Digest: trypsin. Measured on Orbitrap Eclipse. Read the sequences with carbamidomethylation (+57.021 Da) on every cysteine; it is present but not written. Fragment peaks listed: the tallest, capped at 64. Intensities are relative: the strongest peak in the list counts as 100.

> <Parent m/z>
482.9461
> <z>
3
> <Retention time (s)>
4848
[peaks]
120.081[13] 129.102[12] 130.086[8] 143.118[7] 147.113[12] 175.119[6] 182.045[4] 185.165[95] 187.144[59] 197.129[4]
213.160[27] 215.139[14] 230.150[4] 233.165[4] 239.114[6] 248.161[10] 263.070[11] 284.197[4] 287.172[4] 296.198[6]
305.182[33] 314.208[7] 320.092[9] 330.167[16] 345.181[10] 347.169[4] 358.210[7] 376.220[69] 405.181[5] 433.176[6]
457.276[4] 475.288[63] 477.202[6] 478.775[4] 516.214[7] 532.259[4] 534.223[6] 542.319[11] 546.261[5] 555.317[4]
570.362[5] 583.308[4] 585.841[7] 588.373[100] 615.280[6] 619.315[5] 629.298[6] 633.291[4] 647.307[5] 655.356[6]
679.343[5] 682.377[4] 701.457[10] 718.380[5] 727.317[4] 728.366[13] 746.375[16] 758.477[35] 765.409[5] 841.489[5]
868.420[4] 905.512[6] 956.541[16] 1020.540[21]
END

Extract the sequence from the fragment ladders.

The precursor's neutral mass is 1445.816 Da, given m/z 482.9461 and charge 3+.

The y-ion series, read from the C-terminus, with a start of 19.018 (water plus a proton):
y1 147.113: +128.095 = K
y2 248.161: +101.048 = T
y3 305.182: +57.021 = G
y4 376.220: +71.038 = A
y5 475.288: +99.068 = V
y6 588.373: +113.085 = L/I
y7 701.457: +113.084 = L/I
y8 758.477: +57.020 = G
y9 905.512: +147.035 = M(+15.99)
y10 1020.540: +115.028 = D
Taking the last y ion from MH+ leaves 426.28 = a gap that this step does not resolve

b ions: N-terminus first, starting mass one proton (1.007):
b2 213.160: +212.153 = a gap that fits L/I + V (order open)
b3 314.208: +101.048 = T
b5 542.319: +228.111 = a gap that fits D + L/I, or E + V, or M + P (order open)
b7 746.375: +204.056 = a gap that fits G + M(+15.99) (order open)

b 314.208 plus y 1020.540 differs from the neutral mass plus two protons by 113.08 = L/I

Sequence with mass gaps: [212.153]TLDM[+15.9949]GLLVAGTK. Any L could be I.

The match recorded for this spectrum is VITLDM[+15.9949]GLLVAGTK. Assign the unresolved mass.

212.153: VI, 212.152 by calculation
Total: 1445.816 Da calculated, 1445.816 Da from the precursor.

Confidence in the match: high
Annotation:
m/z 588.373: y6
m/z 185.165: a2
m/z 376.220: y4
m/z 475.288: y5
m/z 187.144: IT-CO internal
m/z 758.477: y8
m/z 305.182: y3
m/z 213.160: b2
m/z 1020.540: y10
m/z 956.541: y10-CH4SO
m/z 746.375: b7
m/z 330.167: TLD internal
m/z 215.139: IT internal
m/z 728.366: b7-H2O
m/z 129.102: y1-H2O
m/z 147.113: y1
m/z 542.319: b5
m/z 263.070: DM[+15.9949] internal
m/z 248.161: y2
m/z 701.457: y7
m/z 320.092: DM[+15.9949]G internal
m/z 130.086: y1-NH3
m/z 358.210: y4-H2O
m/z 314.208: b3
m/z 905.512: y9
m/z 433.176: LDM[+15.9949]G internal
m/z 477.202: TLDM[+15.9949] internal
m/z 296.198: b3-H2O
m/z 570.362: y6-H2O
m/z 718.380: a7
m/z 682.377: b7-CH4SO
m/z 457.276: y5-H2O
m/z 287.172: y3-H2O
m/z 230.150: y2-H2O
m/z 197.129: IT-H2O internal
m/z 284.197: GLL internal